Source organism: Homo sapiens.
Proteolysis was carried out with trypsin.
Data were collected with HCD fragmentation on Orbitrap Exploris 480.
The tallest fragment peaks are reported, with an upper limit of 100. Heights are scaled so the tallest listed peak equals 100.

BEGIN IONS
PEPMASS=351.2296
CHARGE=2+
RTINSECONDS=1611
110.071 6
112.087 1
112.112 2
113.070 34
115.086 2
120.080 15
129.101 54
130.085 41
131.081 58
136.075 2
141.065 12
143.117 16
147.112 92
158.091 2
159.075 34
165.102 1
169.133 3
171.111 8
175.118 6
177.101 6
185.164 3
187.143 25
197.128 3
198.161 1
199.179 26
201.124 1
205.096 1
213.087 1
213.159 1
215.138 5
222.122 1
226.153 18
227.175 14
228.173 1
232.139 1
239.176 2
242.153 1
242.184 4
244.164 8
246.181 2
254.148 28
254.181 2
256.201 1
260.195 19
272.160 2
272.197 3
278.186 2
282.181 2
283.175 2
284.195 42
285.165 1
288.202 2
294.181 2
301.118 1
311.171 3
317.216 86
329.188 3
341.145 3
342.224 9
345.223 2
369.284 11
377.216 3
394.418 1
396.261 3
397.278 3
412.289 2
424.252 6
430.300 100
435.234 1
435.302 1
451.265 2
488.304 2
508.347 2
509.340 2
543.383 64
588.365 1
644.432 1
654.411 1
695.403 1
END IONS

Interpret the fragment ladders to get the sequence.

The neutral mass of the precursor (m/z 351.2296, 2+) is 700.445 Da.

y series read C-terminus first; origin at water plus a proton (19.018):
y1 147.112: +128.094 = K
y2 260.195: +113.083 = L/I
y3 317.216: +57.021 = G
y4 430.300: +113.084 = L/I
y5 543.383: +113.083 = L/I
y6 644.432: +101.049 = T
From the final y ion to the full peptide (MH+): 57.02 = G

The b ladder begins at 1.007 (a proton) and is read from the N-terminus:
b2 159.075: +158.068 = perhaps A + S, or G + T (order unknown)
b3 272.160: +113.085 = L/I

This spectrum was matched to GTIIGIK, which has a computed mass of 700.448 Da. The steps do not tell L from I, so the letters chosen there are not shown by the ladders.

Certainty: strong, 95%
Annotated peaks:
mz,ion
129.101,y1-H2O
130.085,y1-NH3
131.081,a2
141.065,b2-H2O
143.117,internal IG-CO
147.112,y1
159.075,b2
171.111,internal IG
187.143,internal TI-CO
197.128,internal TI-H2O
199.179,internal II-CO
215.138,internal TI
227.175,internal II
242.184,y2-H2O
244.164,a3
254.148,b3-H2O
260.195,y2
272.160,b3
272.197,y5²⁺
284.195,internal IIG
317.216,y3
342.224,precursor-H2O²⁺
397.278,internal IIGI
412.289,y4-H2O
424.252,b5-H2O
430.300,y4
543.383,y5
644.432,y6